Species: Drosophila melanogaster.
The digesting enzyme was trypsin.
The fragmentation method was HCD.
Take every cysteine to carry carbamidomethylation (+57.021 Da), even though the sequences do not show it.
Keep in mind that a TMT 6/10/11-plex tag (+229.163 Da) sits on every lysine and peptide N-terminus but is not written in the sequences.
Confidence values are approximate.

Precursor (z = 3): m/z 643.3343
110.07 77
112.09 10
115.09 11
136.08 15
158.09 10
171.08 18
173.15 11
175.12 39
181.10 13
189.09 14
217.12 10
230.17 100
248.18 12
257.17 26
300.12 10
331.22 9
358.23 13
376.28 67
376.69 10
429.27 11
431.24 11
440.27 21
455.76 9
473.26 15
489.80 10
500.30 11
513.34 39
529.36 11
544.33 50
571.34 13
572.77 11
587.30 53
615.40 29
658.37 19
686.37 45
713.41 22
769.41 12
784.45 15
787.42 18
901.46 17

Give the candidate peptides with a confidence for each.
QDNVTNNEAAEHK
Assignment confidence: high

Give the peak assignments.
cleaved tag = 230.17; imm H = 110.07; y1 = 376.28; b3 = 587.30; b4 = 686.37; y2 = 513.34; y2^2 = 257.17; y4 = 713.41; a4 = 658.37; b5 = 787.42; b6 = 901.46; b2 = 473.26; y5 = 784.45; b1 = 358.23; b5-H2O = 769.41

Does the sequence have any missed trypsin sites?
No.

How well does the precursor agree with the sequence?
The error is +0.5 ppm relative to the theoretical m/z of 643.3340.